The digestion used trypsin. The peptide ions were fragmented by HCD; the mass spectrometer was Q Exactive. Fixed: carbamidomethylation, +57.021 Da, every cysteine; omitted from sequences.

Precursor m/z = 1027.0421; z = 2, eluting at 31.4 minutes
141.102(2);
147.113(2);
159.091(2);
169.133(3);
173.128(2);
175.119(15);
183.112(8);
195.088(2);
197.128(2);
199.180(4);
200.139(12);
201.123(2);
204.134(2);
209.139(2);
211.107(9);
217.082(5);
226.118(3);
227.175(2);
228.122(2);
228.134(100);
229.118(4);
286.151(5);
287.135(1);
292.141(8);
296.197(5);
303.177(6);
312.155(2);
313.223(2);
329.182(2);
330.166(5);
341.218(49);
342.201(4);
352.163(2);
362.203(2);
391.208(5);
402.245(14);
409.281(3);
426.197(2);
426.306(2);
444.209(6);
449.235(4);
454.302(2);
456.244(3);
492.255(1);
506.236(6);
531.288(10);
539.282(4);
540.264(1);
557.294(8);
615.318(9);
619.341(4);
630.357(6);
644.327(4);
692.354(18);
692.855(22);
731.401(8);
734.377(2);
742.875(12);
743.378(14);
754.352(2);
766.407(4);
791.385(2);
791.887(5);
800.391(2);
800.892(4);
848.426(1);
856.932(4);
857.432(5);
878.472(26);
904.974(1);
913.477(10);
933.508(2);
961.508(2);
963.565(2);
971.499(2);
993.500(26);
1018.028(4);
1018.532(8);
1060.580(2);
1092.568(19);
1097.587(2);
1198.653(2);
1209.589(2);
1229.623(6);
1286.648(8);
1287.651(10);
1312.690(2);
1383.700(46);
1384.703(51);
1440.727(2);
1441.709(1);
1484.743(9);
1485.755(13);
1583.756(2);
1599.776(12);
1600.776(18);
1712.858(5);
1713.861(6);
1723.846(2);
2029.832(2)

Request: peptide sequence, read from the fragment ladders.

The neutral mass calculated from the precursor m/z 1027.0421 and charge 2+ is 2052.070 Da.

The y ions, taken from the C-terminus, build up from water plus a proton (19.018):
y1 175.119: +156.101 = R
y2 303.177: +128.058 = Q
y3 402.245: +99.068 = V
y4 531.288: +129.043 = E
y5 630.357: +99.069 = V
y6 731.401: +101.044 = T
y7 878.472: +147.071 = F
y8 993.500: +115.028 = D
y9 1092.568: +99.068 = V
y10 1229.623: +137.055 = H
y11 1286.648: +57.025 = G
y12 1383.700: +97.052 = P
y13 1484.743: +101.043 = T
y14 1599.776: +115.033 = D
y15 1712.858: +113.082 = L/I
Delta mass, final y ion to intact peptide (MH+): 340.22 = residues left unassigned

b ions in order from the N-terminus, measured from a proton (1.007):
b2 228.134: +227.127 = tentatively A + R, or L/I + N, or Q + V, order unknown
b3 341.218: +113.084 = L/I
b4 454.302: +113.084 = L/I
b(n) 961.508: +507.206 = residues left unassigned
b(n) 1060.580: +99.072 = V

From these steps alone: [gap 227.127]LLDTPGHVDFTVEVQR. L is written for L/I.

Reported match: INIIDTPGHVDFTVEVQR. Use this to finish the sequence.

227.127 = IN (calculated 227.127)
Total: 2052.064 Da calculated, 2052.070 Da from the precursor.

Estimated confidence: 0.99
Ion assignments: 228.134 [b2], 1384.703 [y12 iso1], 341.218 [b3], 1383.700 [y12], 878.472 [y7], 993.500 [y8], 692.855 [y12^2 iso1], 1092.568 [y9], 1600.776 [y14 iso1], 692.354 [y12^2], 175.119 [y1], 743.378 [y13^2 iso1], 402.245 [y3], 1485.755 [y13 iso1], 1599.776 [y14], 742.875 [y13^2], 200.139 [a2], 913.477 [y16^2], 1287.651 [y11 iso1], 531.288 [y4], 615.318 [y10^2], 1484.743 [y13], 211.107 [b2-NH3], 292.141 [PGH internal], 183.112 [TV-H2O internal], 1286.648 [y11], 1018.532 [p-NH3^2], 731.401 [y6], 303.177 [y2], 506.236 [PGHVD internal], 1713.861 [y15 iso1], 1229.623 [y10], 630.357 [y5], 857.432 [y15^2 iso1], 391.208 [PGHV internal], 286.151 [y2-NH3], 330.166 [IDT internal], 1712.858 [y15], 217.082 [DT internal], 199.180 [II-CO internal], 1018.028 [p-H2O^2], 342.201 [IID internal], 856.932 [y15^2], 229.118 [ID internal], 456.244 [NIID internal], 426.306 [a4], 1060.580 [b10], 313.223 [a3], 173.128 [TV-CO internal], 961.508 [b9], 227.175 [II internal], 201.123 [TV internal], 791.385 [y14-H2O^2], 312.155 [IDT-H2O internal], 454.302 [b4], 195.088 [GH internal], 800.391 [y14^2], 933.508 [a9], 352.163 [HVD internal], 848.426 [y15-NH3^2]